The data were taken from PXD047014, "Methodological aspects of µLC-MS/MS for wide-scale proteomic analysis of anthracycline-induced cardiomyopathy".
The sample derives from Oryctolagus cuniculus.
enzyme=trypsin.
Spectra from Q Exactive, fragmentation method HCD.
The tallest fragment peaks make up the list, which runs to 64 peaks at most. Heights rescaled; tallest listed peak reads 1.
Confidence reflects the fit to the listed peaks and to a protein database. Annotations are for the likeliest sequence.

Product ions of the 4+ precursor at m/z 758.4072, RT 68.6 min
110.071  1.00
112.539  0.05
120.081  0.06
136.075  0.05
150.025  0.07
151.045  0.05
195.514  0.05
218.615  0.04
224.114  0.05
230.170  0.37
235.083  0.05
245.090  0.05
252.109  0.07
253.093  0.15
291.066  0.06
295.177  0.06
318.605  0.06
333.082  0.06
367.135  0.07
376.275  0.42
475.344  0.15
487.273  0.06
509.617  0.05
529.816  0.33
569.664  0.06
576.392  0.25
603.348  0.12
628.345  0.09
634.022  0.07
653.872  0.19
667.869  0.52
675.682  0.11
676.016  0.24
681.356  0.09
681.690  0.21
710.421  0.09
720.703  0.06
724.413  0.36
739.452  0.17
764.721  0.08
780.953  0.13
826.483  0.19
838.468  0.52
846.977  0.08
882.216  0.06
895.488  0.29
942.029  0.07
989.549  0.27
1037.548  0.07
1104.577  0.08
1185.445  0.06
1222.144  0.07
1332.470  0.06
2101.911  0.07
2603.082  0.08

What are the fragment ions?
y(1) = 376.275; y(2) = 475.344; y(3) = 576.392; y(4) = 739.452; y(5) = 826.483; y(6) = 989.549; y(7) = 1104.577; b(3) = 487.273; b(6)^2+ = 529.816; b(7)^2+ = 603.348; b(8)^2+ = 667.869; b(9)^2+ = 724.413; b(10)^2+ = 780.953; b(11)^2+ = 838.468; b(12)^2+ = 895.488; b(14)^3+ = 681.356; b(16)^3+ = 764.721; NH-CO internal = 224.114; NH internal = 252.109; HD internal = 253.093; DNH internal = 367.135; immonium H = 110.071; immonium F = 120.081; immonium Y = 136.075; tag ion = 230.170; b(14)^3+ M+1 = 681.690

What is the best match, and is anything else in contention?
(tmt)-GEAVK(tmt)DFEIIDNHDYSYTVK(tmt) (99%)

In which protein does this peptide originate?
Filamin C (FLNC, A0A5F9DNN5), residues 815 to 834.